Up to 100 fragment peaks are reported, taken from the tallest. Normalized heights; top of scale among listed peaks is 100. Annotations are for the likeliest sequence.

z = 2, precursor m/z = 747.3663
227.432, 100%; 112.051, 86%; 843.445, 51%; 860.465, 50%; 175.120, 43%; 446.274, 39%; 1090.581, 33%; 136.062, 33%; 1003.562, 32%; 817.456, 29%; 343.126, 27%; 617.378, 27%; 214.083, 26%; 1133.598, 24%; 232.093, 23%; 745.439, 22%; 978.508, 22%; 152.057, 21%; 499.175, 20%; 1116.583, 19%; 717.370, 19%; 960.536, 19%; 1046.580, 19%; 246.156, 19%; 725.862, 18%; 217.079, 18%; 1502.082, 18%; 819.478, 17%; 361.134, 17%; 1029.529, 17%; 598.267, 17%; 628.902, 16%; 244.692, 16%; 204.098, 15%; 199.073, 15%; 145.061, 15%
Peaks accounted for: y1 +R 175.120; y2 +A 246.156; y4 +TV 446.274; y5 +K(carb) 617.378; y6 +Q 745.439; y7 +D 860.465; y10 +SSV 1133.598; b2 +SG 145.061; b3 +S 232.093; b4 +E 361.134; y7-NH3 843.445; y9-NH3 1029.529; y10-NH3 1116.583; b3-H2O 214.083; b4-H2O 343.126; a3 204.098
Candidate peptides: {"SGSESSVDQK(carb)TVAR": "good"}
Calculated monoisotopic mass: 1492.7118 Da; Intensity explained: 43%; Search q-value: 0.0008; Precursor neutral mass: 1492.718 Da; Residues whose order the peaks leave open: S1-G2, S5-V7, T11-V12

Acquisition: The sample originates from Homo sapiens. Conditions of this sample: strain: HEK293T; material: cells; genotype: nuclear polyG-EGFP overexpression; treatment: transfection with polyG-EGFP plasmid; time: 48 hours post transfection; extract: purified sarcosyl-insoluble inclusion fraction. For digestion, trypsin was used. Measured on timsTOF Pro (HCD).